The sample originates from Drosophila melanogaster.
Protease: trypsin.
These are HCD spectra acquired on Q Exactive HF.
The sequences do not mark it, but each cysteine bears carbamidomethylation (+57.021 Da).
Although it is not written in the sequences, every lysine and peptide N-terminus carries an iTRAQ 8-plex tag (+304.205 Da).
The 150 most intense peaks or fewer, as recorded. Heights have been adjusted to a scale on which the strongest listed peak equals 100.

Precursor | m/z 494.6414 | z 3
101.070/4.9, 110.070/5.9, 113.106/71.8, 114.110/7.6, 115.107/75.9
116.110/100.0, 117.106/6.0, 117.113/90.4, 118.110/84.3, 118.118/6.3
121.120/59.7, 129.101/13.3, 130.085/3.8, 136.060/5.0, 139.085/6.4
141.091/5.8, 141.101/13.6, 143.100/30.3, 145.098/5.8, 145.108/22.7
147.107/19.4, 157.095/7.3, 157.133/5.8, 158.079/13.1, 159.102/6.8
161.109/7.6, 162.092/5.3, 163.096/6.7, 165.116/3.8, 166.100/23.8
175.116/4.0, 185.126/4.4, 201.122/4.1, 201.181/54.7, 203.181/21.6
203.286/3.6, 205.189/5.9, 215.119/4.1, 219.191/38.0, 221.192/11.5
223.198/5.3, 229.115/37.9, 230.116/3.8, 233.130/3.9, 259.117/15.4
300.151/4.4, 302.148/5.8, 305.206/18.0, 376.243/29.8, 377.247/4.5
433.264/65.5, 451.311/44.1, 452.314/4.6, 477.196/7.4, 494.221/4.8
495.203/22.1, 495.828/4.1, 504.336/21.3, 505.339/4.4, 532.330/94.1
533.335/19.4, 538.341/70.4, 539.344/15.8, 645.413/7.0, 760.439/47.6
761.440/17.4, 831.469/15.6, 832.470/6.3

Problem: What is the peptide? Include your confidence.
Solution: AGVIDALSK [99%]

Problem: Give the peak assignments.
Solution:
reporter 113.106
reporter 114.110
reporter 115.107
reporter 116.110
reporter 117.106
reporter 117.113
reporter 118.110
reporter 118.118
reporter 121.120
internal-GV-CO 129.101
internal-GV 157.095
internal-AL-CO 157.133
internal-AL 185.126
internal-LS 201.122
internal-ID 229.115
internal-ID 13C 230.116
internal-IDA 300.151
cleaved tag 305.206
b(1) 376.243
b(1) 13C 377.247
b(2) 433.264
y(1) 451.311
y(1) 13C 452.314
a(3) 504.336
a(3) 13C 505.339
b(3) 532.330
b(3) 13C 533.335
y(2) 538.341
y(2) 13C 539.344
b(4) 645.413
b(5) 760.439
b(5) 13C 761.440
b(6) 831.469
b(6) 13C 832.470

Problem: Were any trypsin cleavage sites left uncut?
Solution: None present.